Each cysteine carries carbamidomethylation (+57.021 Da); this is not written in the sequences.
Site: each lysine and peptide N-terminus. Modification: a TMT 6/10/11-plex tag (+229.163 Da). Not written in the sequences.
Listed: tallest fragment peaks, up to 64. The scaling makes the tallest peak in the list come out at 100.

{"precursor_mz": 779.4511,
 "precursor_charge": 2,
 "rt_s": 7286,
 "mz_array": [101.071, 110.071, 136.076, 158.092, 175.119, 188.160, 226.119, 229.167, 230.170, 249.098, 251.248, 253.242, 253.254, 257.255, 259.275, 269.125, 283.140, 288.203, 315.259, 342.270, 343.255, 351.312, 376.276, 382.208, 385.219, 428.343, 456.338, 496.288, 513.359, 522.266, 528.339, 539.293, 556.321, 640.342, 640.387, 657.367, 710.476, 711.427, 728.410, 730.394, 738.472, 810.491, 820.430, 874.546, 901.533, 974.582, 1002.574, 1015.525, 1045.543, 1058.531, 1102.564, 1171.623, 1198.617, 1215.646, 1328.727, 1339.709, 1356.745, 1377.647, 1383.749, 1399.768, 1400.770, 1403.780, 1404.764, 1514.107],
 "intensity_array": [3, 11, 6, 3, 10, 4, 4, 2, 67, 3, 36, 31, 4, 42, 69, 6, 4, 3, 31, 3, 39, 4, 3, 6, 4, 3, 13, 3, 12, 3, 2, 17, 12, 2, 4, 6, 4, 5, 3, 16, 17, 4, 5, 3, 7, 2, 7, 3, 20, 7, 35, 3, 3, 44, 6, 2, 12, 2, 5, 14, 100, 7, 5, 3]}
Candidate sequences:
1. IIGPQYTPGNLR (0.99)
Modifications: only the fixed ones; Elemental formula: C68[13C]4H117N18[15N]O19; Monoisotopic mass: 1556.8878 Da; Share of listed intensity explained: 48%; Bond coverage: 8 of 11; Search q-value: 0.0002; Protein: Uncharacterized protein (MGAL_10B063474, A0A8B6DMY0); Position in protein: 226-237
Annotated peaks: 101.071 = imm Q, 136.076 = imm Y, 158.092 = y1-17, 175.119 = y1, 230.170 = tag ion, 269.125 = int PGN, 283.140 = int GPQ, 288.203 = y2, 315.259 = a1, 343.255 = b1, 382.208 = int PGNL, 385.219 = y3-17, 428.343 = a2, 456.338 = b2, 513.359 = b3, 539.293 = y5-17, 556.321 = y5, 640.342 = y6-17, 657.367 = y6, 710.476 = a5, 738.472 = b5, 820.430 = y7, 901.533 = b6, 974.582 = a7, 1002.574 = b7, 1045.543 = y9, 1102.564 = y10, 1198.617 = y11-17, 1215.646 = y11

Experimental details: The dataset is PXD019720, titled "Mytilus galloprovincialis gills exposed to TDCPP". The sample was prepared from Mytilus galloprovincialis. Enzyme used for proteolysis: trypsin. The spectra were recorded on LTQ Orbitrap Elite.